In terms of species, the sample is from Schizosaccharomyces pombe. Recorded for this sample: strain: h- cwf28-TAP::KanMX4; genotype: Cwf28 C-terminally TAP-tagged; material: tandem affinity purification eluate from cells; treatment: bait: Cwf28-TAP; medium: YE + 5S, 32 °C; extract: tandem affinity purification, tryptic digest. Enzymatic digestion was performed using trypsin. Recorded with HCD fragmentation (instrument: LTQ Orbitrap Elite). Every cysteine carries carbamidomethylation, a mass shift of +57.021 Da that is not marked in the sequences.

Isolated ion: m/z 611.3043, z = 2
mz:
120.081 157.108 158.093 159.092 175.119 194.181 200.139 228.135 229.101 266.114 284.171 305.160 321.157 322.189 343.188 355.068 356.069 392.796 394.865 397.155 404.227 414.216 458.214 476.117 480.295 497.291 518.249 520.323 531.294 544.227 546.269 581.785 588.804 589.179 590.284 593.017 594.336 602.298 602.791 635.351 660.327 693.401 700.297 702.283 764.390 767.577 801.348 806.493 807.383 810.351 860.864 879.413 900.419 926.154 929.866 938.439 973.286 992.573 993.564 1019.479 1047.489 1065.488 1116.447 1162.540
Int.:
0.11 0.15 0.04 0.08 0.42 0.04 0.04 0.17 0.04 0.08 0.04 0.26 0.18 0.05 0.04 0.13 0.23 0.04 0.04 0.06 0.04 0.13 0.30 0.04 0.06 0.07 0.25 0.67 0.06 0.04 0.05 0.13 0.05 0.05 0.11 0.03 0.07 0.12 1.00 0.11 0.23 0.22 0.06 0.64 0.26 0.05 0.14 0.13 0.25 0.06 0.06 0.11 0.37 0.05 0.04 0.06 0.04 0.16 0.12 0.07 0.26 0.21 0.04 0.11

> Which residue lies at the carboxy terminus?
Arginine (R)

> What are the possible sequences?
#1 RWDEDVVFR (confidence 0.99)

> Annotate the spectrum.
602.791 is p-NH3++, 520.323 is y_4+, 702.283 is b_5+, 175.119 is y_1+, 900.419 is b_7+, 458.214 is b_3+, 764.390 is y_6+, 1047.489 is b_8+, 305.160 is y_2-NH3+, 1065.488 is y_8+, 157.108 is y_1-H2O+, 801.348 is b_6+, 602.298 is p-H2O++, 120.081 is immonium F, 635.351 is y_5+, 879.413 is y_7+, 159.092 is immonium W, 322.189 is y_2+, 343.188 is b_2+, 404.227 is y_3-NH3+, 158.093 is y_1-NH3+
Probably co-isolated: INWIVNPVHK [z=2] - 228.135 is b_2+, 284.171 is y_2+, 480.295 is y_4+, 594.336 is y_5+, 693.401 is y_6+, 806.493 is y_7+